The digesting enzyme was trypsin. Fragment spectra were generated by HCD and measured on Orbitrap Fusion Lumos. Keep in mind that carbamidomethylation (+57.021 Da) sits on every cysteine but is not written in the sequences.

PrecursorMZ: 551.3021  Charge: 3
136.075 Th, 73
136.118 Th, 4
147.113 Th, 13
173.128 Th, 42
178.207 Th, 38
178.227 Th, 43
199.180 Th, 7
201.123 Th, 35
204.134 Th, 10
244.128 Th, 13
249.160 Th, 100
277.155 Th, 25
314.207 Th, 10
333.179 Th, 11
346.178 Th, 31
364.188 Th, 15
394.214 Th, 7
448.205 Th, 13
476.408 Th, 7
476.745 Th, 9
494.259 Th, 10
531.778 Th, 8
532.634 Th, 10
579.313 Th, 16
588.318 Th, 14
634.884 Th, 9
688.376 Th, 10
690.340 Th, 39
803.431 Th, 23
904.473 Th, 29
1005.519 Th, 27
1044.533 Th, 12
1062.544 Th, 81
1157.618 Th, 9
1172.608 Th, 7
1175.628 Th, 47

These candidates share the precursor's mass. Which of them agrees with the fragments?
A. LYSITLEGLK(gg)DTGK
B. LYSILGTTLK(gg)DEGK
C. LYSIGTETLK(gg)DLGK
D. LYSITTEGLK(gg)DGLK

B
How many b and y ions does each candidate match? 7 for A, 15 for B, 7 for C and 6 for D.

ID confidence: confident, 99%
Fragment assignments:
136.075	immonium Y
147.113	y1
173.128	internal-SI-CO
201.123	internal-SI
204.134	y2
249.160	a2
277.155	b2
314.207	internal-SIL
333.179	y3
346.178	b3-H2O
364.188	b3
448.205	y4
494.259	y8-H2O++
531.778	y9++
579.313	y10-H2O++
588.318	y10++
688.376	y12++
690.340	y5
803.431	y6
904.473	y7
1005.519	y8
1044.533	y9-H2O
1062.544	y9
1157.618	y10-H2O
1175.628	y10